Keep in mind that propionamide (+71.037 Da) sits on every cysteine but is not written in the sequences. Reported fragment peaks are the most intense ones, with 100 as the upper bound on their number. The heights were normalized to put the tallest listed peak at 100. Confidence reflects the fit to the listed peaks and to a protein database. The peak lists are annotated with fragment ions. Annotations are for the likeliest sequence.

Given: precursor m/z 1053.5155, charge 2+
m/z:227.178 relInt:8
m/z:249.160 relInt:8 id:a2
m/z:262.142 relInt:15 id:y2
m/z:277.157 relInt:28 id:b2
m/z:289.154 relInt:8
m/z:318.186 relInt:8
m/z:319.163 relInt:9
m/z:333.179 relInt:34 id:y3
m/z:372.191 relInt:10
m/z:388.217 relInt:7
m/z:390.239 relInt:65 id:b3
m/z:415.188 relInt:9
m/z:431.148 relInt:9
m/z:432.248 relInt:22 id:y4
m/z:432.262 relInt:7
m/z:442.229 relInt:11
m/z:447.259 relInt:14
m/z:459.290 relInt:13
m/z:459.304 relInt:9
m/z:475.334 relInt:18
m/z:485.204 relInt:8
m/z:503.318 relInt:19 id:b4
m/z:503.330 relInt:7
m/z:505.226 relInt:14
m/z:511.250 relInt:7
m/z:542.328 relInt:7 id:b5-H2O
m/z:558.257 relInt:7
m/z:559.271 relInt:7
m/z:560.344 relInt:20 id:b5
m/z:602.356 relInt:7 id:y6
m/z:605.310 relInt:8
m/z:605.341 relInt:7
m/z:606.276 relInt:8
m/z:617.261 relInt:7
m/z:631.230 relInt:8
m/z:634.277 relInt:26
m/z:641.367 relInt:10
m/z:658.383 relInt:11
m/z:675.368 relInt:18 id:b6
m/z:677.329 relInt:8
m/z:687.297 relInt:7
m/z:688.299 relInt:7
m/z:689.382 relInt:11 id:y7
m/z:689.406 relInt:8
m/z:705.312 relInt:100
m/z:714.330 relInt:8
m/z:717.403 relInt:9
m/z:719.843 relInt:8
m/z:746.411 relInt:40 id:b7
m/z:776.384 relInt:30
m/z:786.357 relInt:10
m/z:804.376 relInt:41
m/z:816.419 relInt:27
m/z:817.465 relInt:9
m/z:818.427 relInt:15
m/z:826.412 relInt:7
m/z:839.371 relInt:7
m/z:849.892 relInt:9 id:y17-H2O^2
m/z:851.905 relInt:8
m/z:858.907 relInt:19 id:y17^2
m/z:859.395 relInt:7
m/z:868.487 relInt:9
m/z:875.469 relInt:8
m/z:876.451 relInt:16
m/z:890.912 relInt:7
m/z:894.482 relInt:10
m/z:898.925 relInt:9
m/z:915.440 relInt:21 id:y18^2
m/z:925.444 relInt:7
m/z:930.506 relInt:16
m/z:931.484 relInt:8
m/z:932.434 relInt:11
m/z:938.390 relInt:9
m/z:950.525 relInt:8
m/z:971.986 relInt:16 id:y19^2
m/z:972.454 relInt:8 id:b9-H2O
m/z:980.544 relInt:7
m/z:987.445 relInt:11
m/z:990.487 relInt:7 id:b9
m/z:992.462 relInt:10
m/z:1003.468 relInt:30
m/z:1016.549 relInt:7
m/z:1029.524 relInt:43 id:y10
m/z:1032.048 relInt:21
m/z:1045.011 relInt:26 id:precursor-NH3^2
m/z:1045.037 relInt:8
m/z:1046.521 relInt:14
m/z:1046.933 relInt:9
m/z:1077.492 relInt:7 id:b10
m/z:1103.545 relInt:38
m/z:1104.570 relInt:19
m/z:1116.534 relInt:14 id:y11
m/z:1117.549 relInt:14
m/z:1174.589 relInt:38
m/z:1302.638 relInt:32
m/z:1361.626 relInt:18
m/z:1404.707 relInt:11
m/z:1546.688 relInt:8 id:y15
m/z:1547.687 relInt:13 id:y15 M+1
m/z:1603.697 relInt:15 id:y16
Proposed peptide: YLLLGN(+0.98)AEDSPDQSGIVADK (prob. 0.90)
Error: +0.0 ppm; Intensity explained: 33%; Bonds covered: 14 of 19; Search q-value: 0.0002; Source protein: Netrin-1 (NTN1, O95631); Position in protein: 555-574; Organism: Homo sapiens; Neutral mass: 2105.016 Da

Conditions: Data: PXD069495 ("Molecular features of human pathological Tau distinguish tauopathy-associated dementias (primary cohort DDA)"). The analysed material came from Homo sapiens. Digestion of the proteins employed trypsin. Data were collected on timsTOF Pro.